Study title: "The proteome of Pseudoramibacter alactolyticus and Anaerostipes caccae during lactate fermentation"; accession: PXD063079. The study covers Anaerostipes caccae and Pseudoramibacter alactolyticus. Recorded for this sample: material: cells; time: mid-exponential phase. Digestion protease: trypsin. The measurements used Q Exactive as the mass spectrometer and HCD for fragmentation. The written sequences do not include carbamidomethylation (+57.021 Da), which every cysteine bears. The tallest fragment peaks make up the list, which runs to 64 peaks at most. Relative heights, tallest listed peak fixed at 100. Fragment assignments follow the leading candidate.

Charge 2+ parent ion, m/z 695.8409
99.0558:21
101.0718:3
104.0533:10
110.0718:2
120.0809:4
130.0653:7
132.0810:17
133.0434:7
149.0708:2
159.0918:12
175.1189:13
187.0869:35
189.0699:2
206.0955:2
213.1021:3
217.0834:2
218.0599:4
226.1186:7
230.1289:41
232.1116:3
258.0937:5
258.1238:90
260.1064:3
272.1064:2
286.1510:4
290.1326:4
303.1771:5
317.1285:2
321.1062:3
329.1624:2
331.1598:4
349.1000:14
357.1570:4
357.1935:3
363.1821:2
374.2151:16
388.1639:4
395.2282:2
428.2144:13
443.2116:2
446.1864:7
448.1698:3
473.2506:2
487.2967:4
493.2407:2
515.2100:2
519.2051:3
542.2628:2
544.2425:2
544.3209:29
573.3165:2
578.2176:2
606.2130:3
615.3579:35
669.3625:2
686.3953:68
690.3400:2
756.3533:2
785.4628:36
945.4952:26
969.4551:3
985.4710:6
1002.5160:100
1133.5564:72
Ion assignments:
y1 +R: 175.1189
y2 +Q: 303.1771
y3 +A: 374.2151
y4 +I: 487.2967
y5 +G: 544.3209
y6 +A: 615.3579
y7 +A: 686.3953
y8 +V: 785.4628
y9 +C: 945.4952
y9(2+): 473.2506
y10 +G: 1002.5160
y11 +M: 1133.5564
b2 +AW: 258.1238
b4 +MG: 446.1864
b5 +C: 606.2130
y2-NH3: 286.1510
y7-NH3: 669.3625
a2: 230.1289
a5: 578.2176
internal-MG: 189.0699
internal-GC: 218.0599
internal-CV-CO: 232.1116
internal-CV: 260.1064
internal-GCV: 317.1285
internal-MGC: 349.1000
internal-GCVA: 388.1639
internal-MGCV: 448.1698
imm. Q: 101.0718
imm. M: 104.0533
imm. C(cam): 133.0434
imm. W: 159.0918
Hits: {"AWMGCVAAGIAQR": 0.99}
Error: +1.9 ppm
Bonds covered: 11 of 12
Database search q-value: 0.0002
Protein's organism: Anaerostipes caccae
Precursor neutral mass: 1389.667 Da